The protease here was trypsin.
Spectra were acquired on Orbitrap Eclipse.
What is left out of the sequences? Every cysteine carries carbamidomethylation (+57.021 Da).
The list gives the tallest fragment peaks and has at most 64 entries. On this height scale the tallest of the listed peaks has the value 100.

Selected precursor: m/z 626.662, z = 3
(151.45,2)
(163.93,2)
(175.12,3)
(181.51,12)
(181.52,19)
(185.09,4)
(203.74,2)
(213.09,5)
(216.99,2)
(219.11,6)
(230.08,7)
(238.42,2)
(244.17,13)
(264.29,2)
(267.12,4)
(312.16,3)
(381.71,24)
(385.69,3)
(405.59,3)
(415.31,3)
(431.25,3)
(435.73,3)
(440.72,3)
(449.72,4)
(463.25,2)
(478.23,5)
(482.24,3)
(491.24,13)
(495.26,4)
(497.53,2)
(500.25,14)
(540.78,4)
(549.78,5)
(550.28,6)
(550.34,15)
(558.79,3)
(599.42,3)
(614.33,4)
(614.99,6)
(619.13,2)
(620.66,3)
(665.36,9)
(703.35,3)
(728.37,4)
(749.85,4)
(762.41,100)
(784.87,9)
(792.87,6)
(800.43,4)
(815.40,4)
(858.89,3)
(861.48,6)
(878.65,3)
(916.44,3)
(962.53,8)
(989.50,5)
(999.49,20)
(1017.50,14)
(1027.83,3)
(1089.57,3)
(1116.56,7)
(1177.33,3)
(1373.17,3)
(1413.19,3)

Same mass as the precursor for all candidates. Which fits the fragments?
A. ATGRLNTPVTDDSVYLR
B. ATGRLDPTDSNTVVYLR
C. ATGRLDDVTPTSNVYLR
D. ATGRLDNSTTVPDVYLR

It is D, ATGRLDNSTTVPDVYLR. Count of matched b and y ions: 2 for A, 3 for B, 3 for C and 15 for D.

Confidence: 0.99
Explained peaks:
175.12	y1
185.09	internal-PD-CO
213.09	internal-PD
312.16	internal-VPD
381.71	y6++
431.25	y7++
449.72	b9-H2O++
500.25	b10-H2O++
549.78	b11-H2O++
550.28	b11-H2O++ iso1
550.34	y4
558.79	b11++
614.33	b6
620.66	p-H2O+++
665.36	y5
728.37	b7
762.41	y6
815.40	b8
861.48	y7
916.44	b9
962.53	y8
989.50	a10
999.49	b10-H2O
1017.50	b10
1116.56	b11